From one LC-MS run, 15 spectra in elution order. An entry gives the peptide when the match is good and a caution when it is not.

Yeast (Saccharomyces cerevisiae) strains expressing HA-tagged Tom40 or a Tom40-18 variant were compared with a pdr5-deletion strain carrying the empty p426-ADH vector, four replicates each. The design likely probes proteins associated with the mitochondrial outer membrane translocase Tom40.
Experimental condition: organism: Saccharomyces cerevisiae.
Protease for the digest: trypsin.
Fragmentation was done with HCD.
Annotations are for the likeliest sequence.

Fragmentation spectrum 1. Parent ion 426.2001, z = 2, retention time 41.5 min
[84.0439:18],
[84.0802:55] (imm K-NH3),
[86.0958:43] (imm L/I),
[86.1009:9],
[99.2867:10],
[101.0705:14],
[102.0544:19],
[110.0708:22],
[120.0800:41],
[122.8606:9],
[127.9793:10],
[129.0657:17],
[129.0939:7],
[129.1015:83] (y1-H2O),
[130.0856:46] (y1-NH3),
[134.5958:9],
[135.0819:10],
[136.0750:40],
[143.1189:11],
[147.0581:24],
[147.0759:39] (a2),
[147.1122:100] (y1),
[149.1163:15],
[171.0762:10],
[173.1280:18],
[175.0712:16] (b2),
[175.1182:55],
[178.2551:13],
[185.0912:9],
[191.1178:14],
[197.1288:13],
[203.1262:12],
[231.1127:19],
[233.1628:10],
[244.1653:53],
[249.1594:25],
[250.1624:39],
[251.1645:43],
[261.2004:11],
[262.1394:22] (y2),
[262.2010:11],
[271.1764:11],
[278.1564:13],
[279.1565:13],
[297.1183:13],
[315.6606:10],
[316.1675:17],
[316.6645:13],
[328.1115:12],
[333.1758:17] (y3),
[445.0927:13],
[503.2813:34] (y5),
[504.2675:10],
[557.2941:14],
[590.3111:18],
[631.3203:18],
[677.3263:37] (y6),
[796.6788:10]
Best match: SSC[+71.0371]GLADK (prob. 90%)
Neutral mass: 850.386 Da

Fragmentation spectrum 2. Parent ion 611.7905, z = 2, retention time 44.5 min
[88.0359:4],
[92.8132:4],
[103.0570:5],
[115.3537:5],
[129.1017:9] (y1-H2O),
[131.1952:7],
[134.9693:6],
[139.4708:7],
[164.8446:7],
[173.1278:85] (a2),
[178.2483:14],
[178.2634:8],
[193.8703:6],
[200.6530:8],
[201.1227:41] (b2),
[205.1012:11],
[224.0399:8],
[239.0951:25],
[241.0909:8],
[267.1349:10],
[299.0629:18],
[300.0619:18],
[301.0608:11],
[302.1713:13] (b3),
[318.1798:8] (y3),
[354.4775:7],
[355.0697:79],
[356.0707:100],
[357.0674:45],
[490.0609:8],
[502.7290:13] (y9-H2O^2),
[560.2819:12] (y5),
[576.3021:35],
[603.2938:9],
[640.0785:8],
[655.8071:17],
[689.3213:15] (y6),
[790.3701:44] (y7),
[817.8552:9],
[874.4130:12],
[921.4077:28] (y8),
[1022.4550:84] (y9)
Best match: TVTMTENQGNK (prob. 99%)
Neutral mass: 1221.566 Da

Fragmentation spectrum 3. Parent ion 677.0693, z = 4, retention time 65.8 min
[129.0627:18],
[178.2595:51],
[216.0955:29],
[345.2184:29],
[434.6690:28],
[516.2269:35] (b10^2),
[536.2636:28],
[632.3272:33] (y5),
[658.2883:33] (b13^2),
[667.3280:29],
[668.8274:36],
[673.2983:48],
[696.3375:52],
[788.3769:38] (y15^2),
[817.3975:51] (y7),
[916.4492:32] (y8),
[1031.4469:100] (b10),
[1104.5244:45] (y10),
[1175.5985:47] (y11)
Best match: STVHGEGTFDVNASQATSVNAHYANK (prob. 90%)
Neutral mass: 2704.248 Da

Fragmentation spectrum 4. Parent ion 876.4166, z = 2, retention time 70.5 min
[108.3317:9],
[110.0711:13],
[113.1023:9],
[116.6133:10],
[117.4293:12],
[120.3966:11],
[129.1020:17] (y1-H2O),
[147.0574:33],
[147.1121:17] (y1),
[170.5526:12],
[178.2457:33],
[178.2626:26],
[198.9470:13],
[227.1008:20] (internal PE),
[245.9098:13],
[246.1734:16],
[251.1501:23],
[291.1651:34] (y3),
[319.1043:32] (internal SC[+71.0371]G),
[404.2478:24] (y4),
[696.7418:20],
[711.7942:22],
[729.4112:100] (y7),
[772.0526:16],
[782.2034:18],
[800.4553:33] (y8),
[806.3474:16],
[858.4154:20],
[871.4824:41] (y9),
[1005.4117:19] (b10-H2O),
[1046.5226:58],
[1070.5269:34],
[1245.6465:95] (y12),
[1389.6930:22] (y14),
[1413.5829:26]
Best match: TSC[+71.0371]GSPNYAAPEVISGK (prob. 90%)
Neutral mass: 1750.819 Da

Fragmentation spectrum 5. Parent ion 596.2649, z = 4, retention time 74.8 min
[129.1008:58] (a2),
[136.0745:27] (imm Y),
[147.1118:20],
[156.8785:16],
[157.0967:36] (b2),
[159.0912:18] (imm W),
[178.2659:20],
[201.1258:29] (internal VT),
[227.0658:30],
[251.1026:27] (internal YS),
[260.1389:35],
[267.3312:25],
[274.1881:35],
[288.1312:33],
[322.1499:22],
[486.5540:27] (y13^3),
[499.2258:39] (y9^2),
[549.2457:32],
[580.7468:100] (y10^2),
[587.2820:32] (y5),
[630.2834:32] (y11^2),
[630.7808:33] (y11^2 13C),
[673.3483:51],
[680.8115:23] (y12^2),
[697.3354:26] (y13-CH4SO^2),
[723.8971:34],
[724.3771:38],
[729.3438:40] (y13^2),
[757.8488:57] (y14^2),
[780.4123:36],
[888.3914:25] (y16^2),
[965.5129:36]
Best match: GVTWYSC[+71.0371]GPTVYDASHM[+15.9949]GHAR (prob. 90%)
Neutral mass: 2381.030 Da

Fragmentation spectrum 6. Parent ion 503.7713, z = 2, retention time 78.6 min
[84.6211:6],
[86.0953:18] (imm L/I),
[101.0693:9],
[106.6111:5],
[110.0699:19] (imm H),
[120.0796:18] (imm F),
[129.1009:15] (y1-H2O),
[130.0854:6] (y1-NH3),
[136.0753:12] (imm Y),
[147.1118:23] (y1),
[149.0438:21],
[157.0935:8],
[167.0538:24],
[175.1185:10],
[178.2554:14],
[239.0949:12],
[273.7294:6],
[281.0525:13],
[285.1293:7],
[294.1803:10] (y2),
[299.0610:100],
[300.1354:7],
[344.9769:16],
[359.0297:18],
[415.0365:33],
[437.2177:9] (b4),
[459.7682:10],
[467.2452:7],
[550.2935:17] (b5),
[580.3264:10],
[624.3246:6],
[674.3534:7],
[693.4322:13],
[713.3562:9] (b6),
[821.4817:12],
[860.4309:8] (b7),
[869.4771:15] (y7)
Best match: HGIELYFK (prob. 99%)
Neutral mass: 1005.528 Da

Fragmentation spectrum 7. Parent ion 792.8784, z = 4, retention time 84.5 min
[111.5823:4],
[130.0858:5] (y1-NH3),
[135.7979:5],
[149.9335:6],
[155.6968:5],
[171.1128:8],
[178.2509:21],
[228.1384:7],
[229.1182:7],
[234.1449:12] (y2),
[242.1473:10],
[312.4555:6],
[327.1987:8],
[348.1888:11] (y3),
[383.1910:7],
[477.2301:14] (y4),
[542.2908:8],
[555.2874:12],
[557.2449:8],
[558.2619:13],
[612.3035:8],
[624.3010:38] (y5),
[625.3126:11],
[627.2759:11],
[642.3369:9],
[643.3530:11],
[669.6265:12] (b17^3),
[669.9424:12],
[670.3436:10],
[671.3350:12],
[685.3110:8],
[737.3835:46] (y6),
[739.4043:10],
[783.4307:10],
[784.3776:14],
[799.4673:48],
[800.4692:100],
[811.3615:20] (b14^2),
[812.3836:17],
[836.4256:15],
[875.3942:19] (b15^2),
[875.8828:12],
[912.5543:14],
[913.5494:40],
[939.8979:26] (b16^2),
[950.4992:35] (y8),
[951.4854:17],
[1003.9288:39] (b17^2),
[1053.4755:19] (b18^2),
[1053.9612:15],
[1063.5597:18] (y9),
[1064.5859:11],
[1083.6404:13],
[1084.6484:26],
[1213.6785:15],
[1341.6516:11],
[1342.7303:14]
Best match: SM(+15.99)QGVYHNHHNSVNQEQVLNVLFENSK (prob. 90%)
Neutral mass: 3167.484 Da

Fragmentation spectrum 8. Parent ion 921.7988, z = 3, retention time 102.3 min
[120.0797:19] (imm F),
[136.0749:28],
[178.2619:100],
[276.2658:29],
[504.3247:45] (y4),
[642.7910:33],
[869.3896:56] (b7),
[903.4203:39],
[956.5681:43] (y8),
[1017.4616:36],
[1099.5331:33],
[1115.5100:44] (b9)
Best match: HFQNQVDFVC[+71.0371]VSGSTSPIIEPLFK (prob. 60%)
Neutral mass: 2762.375 Da

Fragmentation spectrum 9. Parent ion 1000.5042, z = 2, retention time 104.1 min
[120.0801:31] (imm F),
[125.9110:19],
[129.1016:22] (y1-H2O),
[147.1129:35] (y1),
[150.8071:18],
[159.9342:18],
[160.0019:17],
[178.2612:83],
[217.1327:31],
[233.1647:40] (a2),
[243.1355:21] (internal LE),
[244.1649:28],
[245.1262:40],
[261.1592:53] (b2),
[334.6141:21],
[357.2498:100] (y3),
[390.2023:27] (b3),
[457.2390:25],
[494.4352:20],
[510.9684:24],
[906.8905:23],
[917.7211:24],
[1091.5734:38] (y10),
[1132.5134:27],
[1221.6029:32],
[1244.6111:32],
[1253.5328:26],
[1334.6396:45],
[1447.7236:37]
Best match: FLEYLNEFDNTASVPLK (prob. 90%)
Neutral mass: 1998.994 Da

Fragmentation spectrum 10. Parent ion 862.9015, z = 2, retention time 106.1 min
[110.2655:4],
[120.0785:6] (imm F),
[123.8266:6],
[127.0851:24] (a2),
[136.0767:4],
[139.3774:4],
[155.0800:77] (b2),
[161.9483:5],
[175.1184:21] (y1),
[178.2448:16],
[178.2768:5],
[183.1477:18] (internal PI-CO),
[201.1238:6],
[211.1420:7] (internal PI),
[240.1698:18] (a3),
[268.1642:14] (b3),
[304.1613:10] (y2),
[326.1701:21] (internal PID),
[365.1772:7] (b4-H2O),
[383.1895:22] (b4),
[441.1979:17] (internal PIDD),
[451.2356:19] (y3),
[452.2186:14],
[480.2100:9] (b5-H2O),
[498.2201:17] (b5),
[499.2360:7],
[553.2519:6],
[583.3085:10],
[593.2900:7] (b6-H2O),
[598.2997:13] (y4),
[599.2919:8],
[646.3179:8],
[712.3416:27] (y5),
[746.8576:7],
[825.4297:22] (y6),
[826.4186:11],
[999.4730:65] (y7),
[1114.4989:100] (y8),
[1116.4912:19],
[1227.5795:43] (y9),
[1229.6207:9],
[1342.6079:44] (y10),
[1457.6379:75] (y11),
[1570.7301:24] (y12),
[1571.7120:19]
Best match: GPIDDIDC[+71.0371]LNFFER (prob. 90%)
Neutral mass: 1723.788 Da

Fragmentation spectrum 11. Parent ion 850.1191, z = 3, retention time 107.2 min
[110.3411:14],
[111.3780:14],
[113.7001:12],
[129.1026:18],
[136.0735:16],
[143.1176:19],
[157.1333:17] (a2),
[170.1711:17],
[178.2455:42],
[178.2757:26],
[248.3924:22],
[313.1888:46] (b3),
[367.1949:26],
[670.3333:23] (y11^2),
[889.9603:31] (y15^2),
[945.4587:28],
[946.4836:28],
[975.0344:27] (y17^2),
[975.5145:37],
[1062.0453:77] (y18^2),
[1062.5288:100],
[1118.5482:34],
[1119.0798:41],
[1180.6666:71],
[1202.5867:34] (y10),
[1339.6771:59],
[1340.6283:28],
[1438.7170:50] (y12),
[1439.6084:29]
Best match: LAQIC[+71.0371]GLNLIVHAEELDELVER (prob. 90%)
Neutral mass: 2547.335 Da

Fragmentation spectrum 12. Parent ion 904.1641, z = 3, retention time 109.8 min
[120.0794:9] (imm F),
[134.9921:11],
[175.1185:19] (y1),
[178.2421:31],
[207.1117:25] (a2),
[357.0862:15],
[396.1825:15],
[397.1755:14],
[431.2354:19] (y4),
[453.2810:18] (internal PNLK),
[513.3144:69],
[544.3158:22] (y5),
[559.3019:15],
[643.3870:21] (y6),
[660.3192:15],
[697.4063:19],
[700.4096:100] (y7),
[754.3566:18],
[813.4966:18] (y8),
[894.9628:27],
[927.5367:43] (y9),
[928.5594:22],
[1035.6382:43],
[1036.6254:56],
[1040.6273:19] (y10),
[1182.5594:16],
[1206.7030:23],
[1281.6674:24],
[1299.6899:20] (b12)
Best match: SFPNLKPLLDSSLEELNIGVLNAAR (prob. 90%)
Neutral mass: 2709.470 Da

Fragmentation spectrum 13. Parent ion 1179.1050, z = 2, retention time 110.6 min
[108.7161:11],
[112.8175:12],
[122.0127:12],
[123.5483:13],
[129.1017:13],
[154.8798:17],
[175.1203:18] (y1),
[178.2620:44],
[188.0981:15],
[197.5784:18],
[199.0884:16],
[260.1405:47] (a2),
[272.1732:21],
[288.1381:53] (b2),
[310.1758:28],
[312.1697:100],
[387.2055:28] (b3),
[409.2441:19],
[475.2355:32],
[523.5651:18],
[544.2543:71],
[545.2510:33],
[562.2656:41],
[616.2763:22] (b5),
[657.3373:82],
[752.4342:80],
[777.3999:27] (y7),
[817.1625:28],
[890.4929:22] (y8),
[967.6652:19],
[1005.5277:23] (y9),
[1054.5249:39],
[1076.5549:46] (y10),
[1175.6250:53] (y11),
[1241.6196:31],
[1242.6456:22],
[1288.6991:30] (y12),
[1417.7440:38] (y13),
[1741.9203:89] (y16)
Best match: C[+71.0371]LVNDPNIEIVADLSSDILSR (prob. 90%)
Neutral mass: 2356.195 Da

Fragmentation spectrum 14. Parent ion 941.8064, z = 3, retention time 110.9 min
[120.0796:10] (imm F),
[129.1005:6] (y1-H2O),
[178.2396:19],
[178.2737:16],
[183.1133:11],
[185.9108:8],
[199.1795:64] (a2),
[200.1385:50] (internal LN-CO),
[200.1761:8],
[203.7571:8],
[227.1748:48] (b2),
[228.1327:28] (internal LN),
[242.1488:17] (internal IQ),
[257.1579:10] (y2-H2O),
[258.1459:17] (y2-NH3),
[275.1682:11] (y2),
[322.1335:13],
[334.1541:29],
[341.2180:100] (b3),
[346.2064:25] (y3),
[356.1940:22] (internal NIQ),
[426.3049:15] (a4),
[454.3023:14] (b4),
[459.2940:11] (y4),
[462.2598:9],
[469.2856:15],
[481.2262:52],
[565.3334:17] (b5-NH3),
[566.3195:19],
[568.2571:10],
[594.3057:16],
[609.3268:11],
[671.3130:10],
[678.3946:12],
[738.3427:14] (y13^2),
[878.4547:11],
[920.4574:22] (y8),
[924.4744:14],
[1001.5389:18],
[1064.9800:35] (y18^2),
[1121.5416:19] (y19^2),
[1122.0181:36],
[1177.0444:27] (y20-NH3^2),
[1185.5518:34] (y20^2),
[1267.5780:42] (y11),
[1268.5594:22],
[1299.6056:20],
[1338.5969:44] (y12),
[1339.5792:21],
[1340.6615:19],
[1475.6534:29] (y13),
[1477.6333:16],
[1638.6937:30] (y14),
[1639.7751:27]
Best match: LLNIQIFETIYHASMEASC[+71.0371]ELAQK (prob. 90%)
Neutral mass: 2822.397 Da

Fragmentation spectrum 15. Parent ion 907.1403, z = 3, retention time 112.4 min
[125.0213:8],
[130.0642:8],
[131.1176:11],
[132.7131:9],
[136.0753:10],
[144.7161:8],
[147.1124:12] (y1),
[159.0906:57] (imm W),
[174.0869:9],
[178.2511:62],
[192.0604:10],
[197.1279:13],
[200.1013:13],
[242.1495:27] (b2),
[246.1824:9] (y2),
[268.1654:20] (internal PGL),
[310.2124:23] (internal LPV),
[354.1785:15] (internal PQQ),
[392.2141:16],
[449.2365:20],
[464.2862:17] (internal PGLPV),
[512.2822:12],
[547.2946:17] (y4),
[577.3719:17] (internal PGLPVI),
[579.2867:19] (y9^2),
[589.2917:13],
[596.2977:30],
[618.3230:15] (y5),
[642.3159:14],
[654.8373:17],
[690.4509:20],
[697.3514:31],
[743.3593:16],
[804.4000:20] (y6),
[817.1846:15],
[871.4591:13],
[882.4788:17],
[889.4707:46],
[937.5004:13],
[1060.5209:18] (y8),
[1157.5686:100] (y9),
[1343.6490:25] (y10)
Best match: LQPGLPVIISDGWWPQQWADWVK (prob. 90%)
Neutral mass: 2718.399 Da